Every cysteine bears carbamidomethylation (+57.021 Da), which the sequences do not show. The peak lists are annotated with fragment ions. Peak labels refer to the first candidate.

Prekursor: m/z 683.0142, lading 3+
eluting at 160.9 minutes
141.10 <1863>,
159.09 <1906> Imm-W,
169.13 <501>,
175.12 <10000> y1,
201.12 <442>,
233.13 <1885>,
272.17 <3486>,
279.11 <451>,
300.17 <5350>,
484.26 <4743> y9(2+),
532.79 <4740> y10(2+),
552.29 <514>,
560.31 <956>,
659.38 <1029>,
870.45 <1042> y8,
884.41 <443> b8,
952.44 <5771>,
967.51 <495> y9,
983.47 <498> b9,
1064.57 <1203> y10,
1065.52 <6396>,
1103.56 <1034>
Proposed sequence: LCHASPFAVPPPGNWAAVR
ID confidence: fairly confident
Mods: only the fixed ones
Theoretical neutral mass: 2046.0258 Da
Mass error: -2.4 ppm
Intensity explained: 46%
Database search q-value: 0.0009
Protein: Peptidase M15A C-terminal domain-containing protein (PP_5455, A0A140FW05)
Position in protein: 65-83
Precursor neutral mass: 2046.021 Da
Residues whose order the peaks leave open: L1-A8, P12-V18

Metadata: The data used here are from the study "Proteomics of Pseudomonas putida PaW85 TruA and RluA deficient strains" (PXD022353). The sample originates from Pseudomonas putida KT2440. The study asks how loss of the tRNA pseudouridine synthases TruA or RluA changes the proteome of Pseudomonas putida, in relation to an elevated mutation frequency. Wild-type, truA deletion and rluA deletion strains were grown in three independent cultures each to mid-log phase and compared by label-free whole-cell proteomics. Enzyme used for proteolysis: trypsin. The mass spectrometer used for acquisition was LTQ Orbitrap XL.